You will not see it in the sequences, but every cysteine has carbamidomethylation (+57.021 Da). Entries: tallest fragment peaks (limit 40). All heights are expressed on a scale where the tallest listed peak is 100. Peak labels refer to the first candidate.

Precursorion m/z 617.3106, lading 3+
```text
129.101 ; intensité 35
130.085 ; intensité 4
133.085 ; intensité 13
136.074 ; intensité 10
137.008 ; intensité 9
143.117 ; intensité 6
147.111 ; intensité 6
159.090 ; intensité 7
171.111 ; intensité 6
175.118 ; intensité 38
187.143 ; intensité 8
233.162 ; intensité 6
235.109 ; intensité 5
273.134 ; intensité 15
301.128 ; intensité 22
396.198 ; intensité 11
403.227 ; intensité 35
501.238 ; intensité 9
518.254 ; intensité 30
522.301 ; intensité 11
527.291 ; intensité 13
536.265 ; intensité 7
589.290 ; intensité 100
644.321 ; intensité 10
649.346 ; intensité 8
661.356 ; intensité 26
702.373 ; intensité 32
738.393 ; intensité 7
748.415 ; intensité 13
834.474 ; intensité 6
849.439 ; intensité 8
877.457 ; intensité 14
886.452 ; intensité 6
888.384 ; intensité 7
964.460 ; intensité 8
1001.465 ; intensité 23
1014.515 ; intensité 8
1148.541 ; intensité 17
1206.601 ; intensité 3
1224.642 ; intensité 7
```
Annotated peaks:
143.117 → a2+
171.111 → b2+
175.118 → y1+
403.227 → y3+
501.238 → b9++
518.254 → y4+
589.290 → y5+
644.321 → b6+
702.373 → y6+
849.439 → y7+
886.452 → b8+
964.460 → y8+
1001.465 → b9+
1148.541 → b10+
1206.601 → y10+
Putative peptide: LGDTKELEDFIADLDR
Confidence: near certain, 99%
Modifications: none
Chemical formula: C80H128N20O30
Calculated monoisotopic mass: 1848.9105 Da
Share of listed intensity explained: 54%
Backbone bonds with an ion: 9 of 15
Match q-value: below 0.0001

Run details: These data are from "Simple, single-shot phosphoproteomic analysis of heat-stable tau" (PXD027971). The study covers Macaca mulatta and Rattus norvegicus. Protein digestion was performed with trypsin. For these measurements the instrument was Q Exactive.